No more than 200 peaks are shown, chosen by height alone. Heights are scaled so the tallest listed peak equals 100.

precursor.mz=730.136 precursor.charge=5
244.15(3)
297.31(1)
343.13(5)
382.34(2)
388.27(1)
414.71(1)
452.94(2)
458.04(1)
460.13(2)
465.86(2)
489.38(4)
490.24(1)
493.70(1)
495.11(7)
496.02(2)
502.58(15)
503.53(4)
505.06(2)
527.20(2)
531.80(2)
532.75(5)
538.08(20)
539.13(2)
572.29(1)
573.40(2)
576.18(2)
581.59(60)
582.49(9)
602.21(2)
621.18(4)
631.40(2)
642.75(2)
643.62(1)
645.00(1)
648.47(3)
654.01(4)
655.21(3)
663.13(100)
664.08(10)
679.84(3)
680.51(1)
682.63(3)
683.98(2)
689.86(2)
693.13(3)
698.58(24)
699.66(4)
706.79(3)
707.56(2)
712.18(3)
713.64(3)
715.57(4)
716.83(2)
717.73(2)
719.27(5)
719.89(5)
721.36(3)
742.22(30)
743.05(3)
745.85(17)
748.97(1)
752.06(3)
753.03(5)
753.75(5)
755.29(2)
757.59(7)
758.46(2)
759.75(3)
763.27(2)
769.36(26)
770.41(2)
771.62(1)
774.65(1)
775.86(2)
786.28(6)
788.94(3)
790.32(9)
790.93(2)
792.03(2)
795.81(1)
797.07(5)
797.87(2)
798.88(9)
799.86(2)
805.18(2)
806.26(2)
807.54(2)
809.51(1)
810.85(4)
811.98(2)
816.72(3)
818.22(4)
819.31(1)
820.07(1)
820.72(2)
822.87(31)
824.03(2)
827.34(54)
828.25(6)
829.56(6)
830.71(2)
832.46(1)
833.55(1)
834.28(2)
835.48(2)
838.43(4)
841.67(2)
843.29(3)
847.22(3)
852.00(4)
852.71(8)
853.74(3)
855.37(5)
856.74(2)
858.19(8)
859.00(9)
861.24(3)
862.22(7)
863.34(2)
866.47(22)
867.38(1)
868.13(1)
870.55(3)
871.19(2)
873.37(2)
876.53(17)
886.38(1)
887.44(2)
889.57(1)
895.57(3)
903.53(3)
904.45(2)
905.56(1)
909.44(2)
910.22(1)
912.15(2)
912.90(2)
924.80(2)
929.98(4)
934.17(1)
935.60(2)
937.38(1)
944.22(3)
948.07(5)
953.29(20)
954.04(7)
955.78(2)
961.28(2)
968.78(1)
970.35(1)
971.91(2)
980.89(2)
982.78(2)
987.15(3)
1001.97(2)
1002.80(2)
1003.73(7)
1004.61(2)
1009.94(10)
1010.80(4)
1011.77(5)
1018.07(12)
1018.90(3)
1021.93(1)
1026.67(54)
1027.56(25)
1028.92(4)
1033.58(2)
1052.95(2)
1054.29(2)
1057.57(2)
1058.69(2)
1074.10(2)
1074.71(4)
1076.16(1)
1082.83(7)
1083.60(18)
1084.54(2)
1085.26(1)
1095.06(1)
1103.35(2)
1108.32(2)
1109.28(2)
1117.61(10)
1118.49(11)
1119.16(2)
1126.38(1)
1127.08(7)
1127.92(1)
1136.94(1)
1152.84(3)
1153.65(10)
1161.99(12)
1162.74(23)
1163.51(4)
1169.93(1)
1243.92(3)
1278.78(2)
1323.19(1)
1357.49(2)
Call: GEGVFMWDVDGNRYYDFLSAYSAVNQGHSHPK [99%]
Modifications: none; Bond coverage: 10 of 31; Stretches of unproven order: G1-V4, F5-M6, W7-D16, Y21-S22, V24-N25, Q26-K32
Assigned peaks:
663.13 y(12)^2
581.59 y(16)^3 or y(11)^2
1026.67 b(17)^2
742.22 y(14)^2
698.58 y(13)^2
538.08 y(10)^2
953.29 b(16)^2
502.58 y(9)^2
1118.49 b(10)-18
1117.61 b(19)-18^2
798.88 y(15)^2
790.32 y(7)
343.13 b(4)
621.18 b(6)

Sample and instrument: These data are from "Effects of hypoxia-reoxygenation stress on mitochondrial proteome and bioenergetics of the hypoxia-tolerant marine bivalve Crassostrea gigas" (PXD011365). Material from Magallana gigas was analysed. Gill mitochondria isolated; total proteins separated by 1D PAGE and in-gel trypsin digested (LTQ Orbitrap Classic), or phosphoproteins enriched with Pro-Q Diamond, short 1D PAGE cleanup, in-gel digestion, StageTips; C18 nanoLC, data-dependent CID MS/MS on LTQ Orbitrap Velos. The sample: material: gill mitochondria. Proteolysis was carried out with trypsin. Fragmentation used: CID. Fragment masses are of low resolution, good to about 0.5 m/z.